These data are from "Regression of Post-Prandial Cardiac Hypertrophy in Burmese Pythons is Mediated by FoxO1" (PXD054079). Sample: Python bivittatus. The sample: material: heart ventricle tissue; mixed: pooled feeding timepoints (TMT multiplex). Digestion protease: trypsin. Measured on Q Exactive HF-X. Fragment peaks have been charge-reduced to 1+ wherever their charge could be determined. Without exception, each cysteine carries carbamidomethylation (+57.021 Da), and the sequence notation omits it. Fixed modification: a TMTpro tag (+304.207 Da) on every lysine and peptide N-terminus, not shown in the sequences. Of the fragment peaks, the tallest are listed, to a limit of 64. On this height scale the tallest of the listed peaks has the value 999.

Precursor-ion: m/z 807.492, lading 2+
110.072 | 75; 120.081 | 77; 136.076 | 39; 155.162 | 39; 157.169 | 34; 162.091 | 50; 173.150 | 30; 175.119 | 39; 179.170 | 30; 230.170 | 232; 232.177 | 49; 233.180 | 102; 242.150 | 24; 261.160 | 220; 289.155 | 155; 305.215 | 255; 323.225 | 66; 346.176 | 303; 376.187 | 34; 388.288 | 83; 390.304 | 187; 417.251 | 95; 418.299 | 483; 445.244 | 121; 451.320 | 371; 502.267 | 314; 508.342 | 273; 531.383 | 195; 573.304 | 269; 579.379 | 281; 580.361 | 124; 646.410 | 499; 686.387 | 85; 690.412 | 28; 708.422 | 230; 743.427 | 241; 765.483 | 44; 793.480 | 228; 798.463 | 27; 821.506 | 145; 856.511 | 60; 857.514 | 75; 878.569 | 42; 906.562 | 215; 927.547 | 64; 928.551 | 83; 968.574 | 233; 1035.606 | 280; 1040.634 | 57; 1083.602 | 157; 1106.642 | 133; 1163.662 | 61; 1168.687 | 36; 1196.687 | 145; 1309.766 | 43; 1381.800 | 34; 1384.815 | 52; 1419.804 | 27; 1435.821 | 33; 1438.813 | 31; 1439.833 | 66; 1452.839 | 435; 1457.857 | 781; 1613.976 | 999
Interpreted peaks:
120.081,Imm-F
261.160,internal FL
305.215,whole tag
376.187,internal IDF
390.304,a1
418.299,b1
451.320,y1
508.342,y2
531.383,b2
579.379,y3
646.410,b3
690.412,y4-H2O
708.422,y4
765.483,a4
793.480,b4
821.506,y5
878.569,a5
906.562,b5
968.574,y6
1035.606,b6
1083.602,y7
1106.642,b7
1163.662,b8
1196.687,y8
1613.976,precursor
Peptide: LIDFLEAGK (almost certain, 99%)
Elemental formula: C63[13C]14H126N12[15N]4O20 | Cleavages seen: 8 of 8